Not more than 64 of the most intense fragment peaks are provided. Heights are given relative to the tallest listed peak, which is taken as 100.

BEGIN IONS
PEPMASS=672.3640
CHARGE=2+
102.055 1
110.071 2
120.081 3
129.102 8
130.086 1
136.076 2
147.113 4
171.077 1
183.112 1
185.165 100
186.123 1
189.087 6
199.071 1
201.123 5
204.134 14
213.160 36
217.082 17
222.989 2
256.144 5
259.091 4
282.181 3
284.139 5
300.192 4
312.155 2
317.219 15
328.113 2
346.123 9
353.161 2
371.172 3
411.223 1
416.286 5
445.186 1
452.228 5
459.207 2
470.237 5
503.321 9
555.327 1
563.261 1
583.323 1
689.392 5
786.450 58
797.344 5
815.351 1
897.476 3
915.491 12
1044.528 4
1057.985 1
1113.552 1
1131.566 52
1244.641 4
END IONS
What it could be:
* VLSEEPWSVLGK	firm
Modified residues: none; Elemental formula: C62H98N14O19; Theoretical neutral mass: 1342.7133 Da; Bond coverage: 11 of 11; Protein's organism: Nitrososphaera viennensis
Explained peaks:
mz,ion
185.165,a2
786.450,y7
1131.566,y10
213.160,b2
217.082,SE internal
317.219,y3
204.134,y2
915.491,y8
503.321,y5
346.123,SEE internal
129.102,y1-H2O
189.087,SE-CO internal
284.139,PW internal
201.123,LS internal
256.144,PW-CO internal
416.286,y4
470.237,PWSV internal
689.392,y6
1244.641,y11
259.091,EE internal
147.113,y1
1044.528,y9
300.192,b3
897.476,y8-H2O
371.172,PWS internal
282.181,b3-H2O
353.161,PWS-H2O internal
328.113,SEE-H2O internal
459.207,LSEE internal
411.223,b4-H2O
102.055,imm(E)
186.123,y2-H2O
183.112,LS-H2O internal
1113.552,y10-H2O
130.086,y1-NH3
199.071,SE-H2O internal
583.323,PWSVL internal

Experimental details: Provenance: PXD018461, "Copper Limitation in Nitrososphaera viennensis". Sample organism: Nitrososphaera viennensis EN76. Recorded for this sample: strain: EN76; material: cells; treatment: copper limitation (TETA chelator); time: 13 days; extract: TRIzol protein extract. Cleaved with trypsin. The experiment used Q Exactive Plus as its mass spectrometer. Charge deconvolution was applied to those fragments whose charge was readable.